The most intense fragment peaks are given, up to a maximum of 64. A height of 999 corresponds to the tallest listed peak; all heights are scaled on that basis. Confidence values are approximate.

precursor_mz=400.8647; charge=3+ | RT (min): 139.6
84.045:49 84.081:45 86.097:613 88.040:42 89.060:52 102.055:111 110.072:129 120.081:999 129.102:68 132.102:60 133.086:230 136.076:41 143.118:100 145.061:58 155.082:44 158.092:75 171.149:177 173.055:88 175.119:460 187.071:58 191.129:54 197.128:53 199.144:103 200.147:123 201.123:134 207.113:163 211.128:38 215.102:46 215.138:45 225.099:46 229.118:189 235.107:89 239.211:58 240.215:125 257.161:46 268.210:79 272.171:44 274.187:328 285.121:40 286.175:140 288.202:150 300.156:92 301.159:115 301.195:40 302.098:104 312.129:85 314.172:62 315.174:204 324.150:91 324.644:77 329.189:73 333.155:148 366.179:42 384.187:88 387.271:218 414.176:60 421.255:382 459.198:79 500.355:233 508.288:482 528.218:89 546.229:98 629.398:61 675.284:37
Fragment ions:
* 175.119 = y1 +R
* 274.187 = y2 +V
* 421.255 = y3 +F
* 211.128 = y3++
* 508.288 = y4 +S
* 312.129 = b3 +SSH
* 459.198 = b4 +F
* 546.229 = b5 +S
* 158.092 = y1-NH3
* 257.161 = y2-NH3
* 528.218 = b5-H2O
* 675.284 = b6-H2O
* 110.072 = Imm-H
* 120.081 = Imm-F
Sequence: SSHFSFSFVR
Probability: 0.99
Not ruled out: n/a
Calculated mass: 1199.5724 Da; Cleavages seen: 7 of 9; Neutral mass: 1199.572 Da; Order taken from the database: S1-H3

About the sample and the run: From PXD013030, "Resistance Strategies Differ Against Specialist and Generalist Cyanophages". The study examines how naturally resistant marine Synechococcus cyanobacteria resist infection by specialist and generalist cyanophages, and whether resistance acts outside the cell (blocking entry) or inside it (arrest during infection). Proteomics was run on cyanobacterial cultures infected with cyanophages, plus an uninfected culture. Experimental condition: organism: Synechococcus; treatment: cyanophage infection. The peptides result from digestion with trypsin. MS2 spectra: HCD, acquired on Q Exactive.